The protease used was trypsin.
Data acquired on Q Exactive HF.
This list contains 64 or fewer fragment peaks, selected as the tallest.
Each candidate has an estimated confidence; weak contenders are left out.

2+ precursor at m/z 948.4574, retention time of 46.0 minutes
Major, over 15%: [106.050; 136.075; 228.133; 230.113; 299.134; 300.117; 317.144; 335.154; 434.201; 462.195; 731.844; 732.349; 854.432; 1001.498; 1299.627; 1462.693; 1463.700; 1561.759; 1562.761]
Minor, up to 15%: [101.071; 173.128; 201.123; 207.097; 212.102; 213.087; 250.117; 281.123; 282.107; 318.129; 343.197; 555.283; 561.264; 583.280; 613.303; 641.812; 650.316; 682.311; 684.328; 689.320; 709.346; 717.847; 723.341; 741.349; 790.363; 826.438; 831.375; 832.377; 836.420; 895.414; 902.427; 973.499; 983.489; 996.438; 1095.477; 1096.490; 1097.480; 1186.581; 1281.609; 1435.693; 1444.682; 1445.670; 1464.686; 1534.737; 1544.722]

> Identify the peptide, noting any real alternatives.
VTSTGHTGLFPSNYVQTS
ID confidence: confident, 99%
Other possibilities: none in contention

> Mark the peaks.
101.071 imm(Q), 106.050 y1, 136.075 imm(Y), 173.128 a2, 201.123 b2, 207.097 y2, 212.102 QT-H2O internal, 228.133 VQ internal, 230.113 QT internal, 281.123 PSN-H2O internal, 299.134 PSN internal, 317.144 y3-H2O, 318.129 y3-NH3, 335.154 y3, 462.195 PSNY internal, 555.283 a6, 561.264 PSNYV internal, 583.280 b6, 650.316 b13 2+, 684.328 b7, 689.320 PSNYVQ internal, 723.341 b8-H2O, 731.844 b14 2+, 732.349 b14 2+ isotope, 741.349 b8, 826.438 a9, 836.420 b9-H2O, 854.432 b9, 895.414 y8, 973.499 a10, 983.489 b10-H2O, 1001.498 b10, 1281.609 b13-H2O, 1299.627 b13, 1444.682 b14-H2O, 1445.670 b14-NH3, 1462.693 b14, 1463.700 b14 isotope, 1544.722 b15-NH3, 1561.759 b15, 1562.761 b15 isotope

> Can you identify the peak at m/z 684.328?
It is b7 at m/z 684.328: the first 7 residues (VTSTGHT), charge 1+.

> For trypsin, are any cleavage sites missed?
Missed sites: 0.